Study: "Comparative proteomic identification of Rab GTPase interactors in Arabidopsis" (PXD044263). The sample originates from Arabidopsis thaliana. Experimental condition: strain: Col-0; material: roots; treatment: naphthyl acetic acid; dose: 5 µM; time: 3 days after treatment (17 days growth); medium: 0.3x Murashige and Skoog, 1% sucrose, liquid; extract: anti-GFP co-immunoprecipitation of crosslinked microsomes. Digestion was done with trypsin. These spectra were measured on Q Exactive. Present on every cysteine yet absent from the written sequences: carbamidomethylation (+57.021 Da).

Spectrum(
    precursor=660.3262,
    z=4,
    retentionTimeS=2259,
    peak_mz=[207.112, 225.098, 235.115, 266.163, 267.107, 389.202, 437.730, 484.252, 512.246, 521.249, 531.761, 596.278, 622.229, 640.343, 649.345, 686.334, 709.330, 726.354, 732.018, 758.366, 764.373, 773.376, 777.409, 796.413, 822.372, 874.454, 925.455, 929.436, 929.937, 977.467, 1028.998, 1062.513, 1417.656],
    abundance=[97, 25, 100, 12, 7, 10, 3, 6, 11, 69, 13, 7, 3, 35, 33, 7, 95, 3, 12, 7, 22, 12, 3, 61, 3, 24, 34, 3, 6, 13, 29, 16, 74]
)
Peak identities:
mz,ion
521.249,y5
649.345,y6
796.413,y7
925.455,y8
1062.513,y9
531.761,y9^2
596.278,y10^2
1417.656,y12
709.330,y12^2
773.376,y13^2
1028.998,y18^2
686.334,y18^3
732.018,y19^3
764.373,y20^3
207.112,a2
225.098,internal HS
266.163,internal HK
267.107,internal EH
Best candidate: AYIPHSLSSHKPEEHEFKGAMSR
Match probability: 99%
Other candidates: none close
Theoretical neutral mass: 2637.2758 Da | Error: -0.0 ppm | Backbone bonds with an ion: 11 of 22 | Neutral mass: 2637.276 Da | Residues the ladder does not order: A1-I3, S6-H10, P12-E13, G19-R23